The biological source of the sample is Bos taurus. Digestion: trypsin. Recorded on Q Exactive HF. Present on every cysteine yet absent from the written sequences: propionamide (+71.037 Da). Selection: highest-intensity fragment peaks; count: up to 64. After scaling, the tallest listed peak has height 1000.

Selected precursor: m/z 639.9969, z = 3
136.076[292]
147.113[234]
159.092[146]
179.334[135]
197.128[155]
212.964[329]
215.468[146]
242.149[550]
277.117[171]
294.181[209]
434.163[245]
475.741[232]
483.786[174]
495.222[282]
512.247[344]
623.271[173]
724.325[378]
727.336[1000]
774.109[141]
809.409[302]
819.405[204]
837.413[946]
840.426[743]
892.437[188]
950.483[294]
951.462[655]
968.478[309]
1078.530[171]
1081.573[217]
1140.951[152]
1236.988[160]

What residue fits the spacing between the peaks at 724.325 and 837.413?
A gap of 113.088 fits leucine or isoleucine (L/I), residue mass 113.084.

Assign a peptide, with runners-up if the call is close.
DKFEFGILQLSQW(diox)FK (fairly high)

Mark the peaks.
147.113 is y1, 159.092 is imm(W), 242.149 is internal-LQ, 277.117 is internal-FE, 294.181 is y2, 434.163 is internal-SQW(diox), 475.741 is y7-H2O++, 495.222 is y3-NH3, 512.247 is y3, 623.271 is y4-NH3, 724.325 is b6, 727.336 is y5, 819.405 is b7-H2O, 837.413 is b7, 840.426 is y6, 950.483 is b8, 951.462 is y7-NH3, 968.478 is y7, 1081.573 is y8

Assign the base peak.
m/z 727.336 is y5: the last 5 residues (SQWFK), charge 1+.